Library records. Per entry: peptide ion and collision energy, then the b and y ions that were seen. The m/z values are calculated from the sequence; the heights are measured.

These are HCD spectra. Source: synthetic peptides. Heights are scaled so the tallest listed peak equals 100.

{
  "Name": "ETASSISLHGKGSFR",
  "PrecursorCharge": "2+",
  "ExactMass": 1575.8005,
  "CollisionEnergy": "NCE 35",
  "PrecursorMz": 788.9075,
  "productMz": [175.119, 231.098, 302.135, 322.187, 389.167, 394.712, 409.219, 451.254, 466.241, 476.199, 494.770, 551.312, 589.283, 594.336, 594.828, 638.344, 651.357, 673.862, 676.315, 724.386, 788.416, 789.399, 901.500, 926.458, 988.532, 1101.616, 1111.574, 1188.648, 1275.680, 1346.718],
  "i": [16, 13, 8, 4, 5, 24, 6, 6, 29, 5, 18, 11, 2, 14, 13, 21, 81, 16, 3, 12, 100, 49, 33, 3, 99, 25, 3, 26, 23, 12],
  "ann": ["y1", "b2", "b3", "y2", "b4", "y7²⁺", "y3", "y8²⁺", "y4", "b5", "y9²⁺", "y10²⁺", "b6", "y5", "y11²⁺", "y12²⁺", "y6", "y13²⁺", "b7", "y14²⁺", "y7", "b8", "y8", "b9", "y9", "y10", "b11", "y11", "y12", "y13"]
}

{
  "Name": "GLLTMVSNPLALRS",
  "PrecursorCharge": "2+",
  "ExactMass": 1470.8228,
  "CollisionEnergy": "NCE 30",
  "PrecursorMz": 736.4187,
  "productMz": [106.050, 171.113, 262.151, 284.197, 375.235, 385.245, 446.272, 516.285, 544.300, 559.356, 594.824, 615.353, 656.409, 702.385, 770.452, 857.484, 956.552, 1087.593, 1188.641, 1301.725],
  "i": [2, 23, 16, 28, 14, 28, 17, 9, 2, 4, 1, 6, 67, 1, 29, 100, 72, 39, 35, 3],
  "ann": ["y1", "b2", "y2", "b3", "y3", "b4", "y4", "b5", "y10²⁺", "y5", "y11²⁺", "b6", "y6", "b7", "y7", "y8", "y9", "y10", "y11", "y12"]
}

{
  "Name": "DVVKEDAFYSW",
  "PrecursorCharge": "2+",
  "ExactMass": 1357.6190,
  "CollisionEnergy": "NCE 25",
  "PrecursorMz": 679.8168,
  "productMz": [205.097, 215.103, 292.129, 314.171, 452.724, 455.193, 534.256, 571.309, 572.769, 577.772, 602.261, 686.336, 757.373, 904.441, 1045.463, 1067.504, 1144.531, 1154.536],
  "i": [58, 10, 100, 3, 2, 12, 3, 4, 1, 6, 2, 5, 10, 36, 6, 32, 7, 22],
  "ann": ["y1", "b2", "y2", "b3", "b8²⁺", "y3", "b9²⁺", "b5", "y9²⁺", "b10²⁺", "y4", "b6", "b7", "b8", "y8", "b9", "y9", "b10"]
}

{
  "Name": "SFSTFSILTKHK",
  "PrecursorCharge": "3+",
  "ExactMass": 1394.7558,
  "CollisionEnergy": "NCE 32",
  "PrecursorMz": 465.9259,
  "productMz": [147.113, 235.108, 284.172, 313.703, 322.140, 370.245, 412.267, 413.761, 423.187, 487.295, 513.314, 537.819, 556.803, 581.335, 625.332, 626.398, 654.869, 739.482, 826.515, 973.583],
  "i": [58, 76, 67, 4, 4, 7, 18, 18, 16, 43, 68, 22, 12, 92, 3, 100, 8, 43, 97, 45],
  "ann": ["y1", "b2", "y2", "y5²⁺", "b3", "y6²⁺", "y3", "y7²⁺", "b4", "y8²⁺", "y4", "y9²⁺", "b10²⁺", "y10²⁺", "b11²⁺", "y5", "y11²⁺", "y6", "y7", "y8"]
}